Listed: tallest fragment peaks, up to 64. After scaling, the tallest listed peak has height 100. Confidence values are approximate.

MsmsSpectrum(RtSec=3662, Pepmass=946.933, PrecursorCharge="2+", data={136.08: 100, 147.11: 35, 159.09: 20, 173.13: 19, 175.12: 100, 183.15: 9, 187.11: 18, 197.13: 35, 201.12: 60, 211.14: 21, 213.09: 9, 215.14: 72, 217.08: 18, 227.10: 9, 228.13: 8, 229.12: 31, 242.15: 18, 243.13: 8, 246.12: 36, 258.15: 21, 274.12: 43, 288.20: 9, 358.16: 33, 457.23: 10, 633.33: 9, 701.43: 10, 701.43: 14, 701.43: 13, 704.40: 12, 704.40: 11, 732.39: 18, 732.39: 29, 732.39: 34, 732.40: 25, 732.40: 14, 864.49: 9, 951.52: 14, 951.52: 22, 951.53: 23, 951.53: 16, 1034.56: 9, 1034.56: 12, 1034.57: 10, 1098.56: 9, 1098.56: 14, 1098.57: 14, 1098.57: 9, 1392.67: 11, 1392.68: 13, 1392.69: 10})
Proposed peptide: SWYDNEM[+15.9949]SYTAQLIR, 0.99
Modifications: oxidation on M7
Calculated mass: 1891.8411 Da
Backbone bonds with an ion: 7 of 14
Peptide ends: one end was not made by the enzyme
Identified fragments: 136.08 is imm Y | 159.09 is imm W | 175.12 is y1 | 246.12 is a2 | 274.12 is b2 | 288.20 is y2 | 701.43 is y6 | 864.49 is y7 | 951.52 is y8 | 1034.56 is y9-CH4SO | 1098.56 is y9 | 1392.67 is y12-CH4SO

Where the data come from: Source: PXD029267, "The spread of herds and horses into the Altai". Dental calculus demineralised in 0.5 M EDTA, reduced, alkylated, trypsin digested via FASP (Z samples) or SP3 (DA samples), C18 StageTip clean-up; nanoLC C18 HSS T3, data-dependent HCD top-12 on Q Exactive or Q Exactive HF. The peptides result from digestion with trypsin. Data were collected on Q Exactive HF.